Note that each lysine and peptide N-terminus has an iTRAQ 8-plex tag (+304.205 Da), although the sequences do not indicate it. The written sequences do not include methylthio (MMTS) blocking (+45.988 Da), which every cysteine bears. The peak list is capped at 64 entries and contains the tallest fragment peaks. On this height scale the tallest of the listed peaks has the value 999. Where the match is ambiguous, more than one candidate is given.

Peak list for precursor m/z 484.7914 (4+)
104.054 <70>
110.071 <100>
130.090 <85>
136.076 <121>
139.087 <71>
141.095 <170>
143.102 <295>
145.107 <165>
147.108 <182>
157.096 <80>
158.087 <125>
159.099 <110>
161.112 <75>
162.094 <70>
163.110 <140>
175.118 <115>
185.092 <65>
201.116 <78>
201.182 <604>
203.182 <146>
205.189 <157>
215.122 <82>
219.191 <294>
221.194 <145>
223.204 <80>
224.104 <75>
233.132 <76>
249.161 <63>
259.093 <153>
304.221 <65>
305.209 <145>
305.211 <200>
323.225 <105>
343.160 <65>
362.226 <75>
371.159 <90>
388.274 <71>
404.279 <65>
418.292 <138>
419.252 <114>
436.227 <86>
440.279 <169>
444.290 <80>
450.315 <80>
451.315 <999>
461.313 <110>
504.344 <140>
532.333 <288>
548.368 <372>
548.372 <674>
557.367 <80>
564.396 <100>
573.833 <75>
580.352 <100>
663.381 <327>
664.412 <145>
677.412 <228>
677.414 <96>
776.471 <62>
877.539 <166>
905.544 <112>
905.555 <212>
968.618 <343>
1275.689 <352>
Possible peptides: {"RIPYAPSGEIPK": "99%"}
PTMs: only the fixed ones
Mass error: -2.0 ppm
Protein: UDP-glucose 6-dehydrogenase (UGDH, O60701)
Species: Homo sapiens
Measured neutral mass: 1935.136 Da
Order not shown by the fragments: I2-A5, P6-G8
Fragment annotation:
ion	m/z
Imm-Y	136.076
tag ion	305.211
internal PSGE	371.159
y1	451.315
b1	461.313
y2	548.372
b2-NH3	557.367
b8^2	573.833
b5	905.555
b9	1275.689

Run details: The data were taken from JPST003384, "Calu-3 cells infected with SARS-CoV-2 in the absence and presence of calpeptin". The origin of the sample is Homo sapiens. Recorded for this sample: strain: Calu-3; material: cells. Enzymatic digestion was performed using trypsin. Instrument: TripleTOF 5600.